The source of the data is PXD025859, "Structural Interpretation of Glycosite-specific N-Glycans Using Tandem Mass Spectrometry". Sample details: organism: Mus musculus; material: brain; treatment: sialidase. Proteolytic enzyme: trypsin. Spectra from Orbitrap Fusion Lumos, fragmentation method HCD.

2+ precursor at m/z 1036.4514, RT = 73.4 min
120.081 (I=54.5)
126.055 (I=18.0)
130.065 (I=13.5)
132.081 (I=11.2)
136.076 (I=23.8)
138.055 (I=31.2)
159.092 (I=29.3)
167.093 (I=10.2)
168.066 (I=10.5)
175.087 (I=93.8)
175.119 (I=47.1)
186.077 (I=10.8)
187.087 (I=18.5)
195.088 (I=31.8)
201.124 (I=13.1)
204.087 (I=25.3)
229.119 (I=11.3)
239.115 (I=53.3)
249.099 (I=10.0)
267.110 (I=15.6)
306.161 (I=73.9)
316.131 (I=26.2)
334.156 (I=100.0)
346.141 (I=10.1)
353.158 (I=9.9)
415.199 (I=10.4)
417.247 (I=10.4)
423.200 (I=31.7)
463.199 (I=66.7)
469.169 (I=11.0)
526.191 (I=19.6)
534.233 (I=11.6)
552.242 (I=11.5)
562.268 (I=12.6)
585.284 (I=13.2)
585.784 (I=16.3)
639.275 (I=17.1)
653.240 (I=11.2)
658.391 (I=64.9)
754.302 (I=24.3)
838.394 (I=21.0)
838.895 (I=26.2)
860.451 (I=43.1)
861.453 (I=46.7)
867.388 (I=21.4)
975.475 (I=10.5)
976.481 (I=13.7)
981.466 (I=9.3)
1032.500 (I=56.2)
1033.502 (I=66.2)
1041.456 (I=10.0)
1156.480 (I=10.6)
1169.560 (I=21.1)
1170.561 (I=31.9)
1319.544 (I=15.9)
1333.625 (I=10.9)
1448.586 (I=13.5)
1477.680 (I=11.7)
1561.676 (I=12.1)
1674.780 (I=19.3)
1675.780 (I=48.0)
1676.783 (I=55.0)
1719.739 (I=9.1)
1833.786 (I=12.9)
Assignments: y1 at 175.119 | y8 at 1041.456 | y9 at 1156.480 | y10 at 1319.544 | y11 at 1448.586 | y12 at 1561.676 | y14 at 1719.739 | y15 at 1833.786 | b2 at 239.115 | b3 at 353.158 | immonium F at 120.081 | immonium Y at 136.076
Proposed sequence: THNSALEYN[+0.9840]IFEGMEC[+57.0215]R - 0.40
Measured neutral mass: 2070.888 Da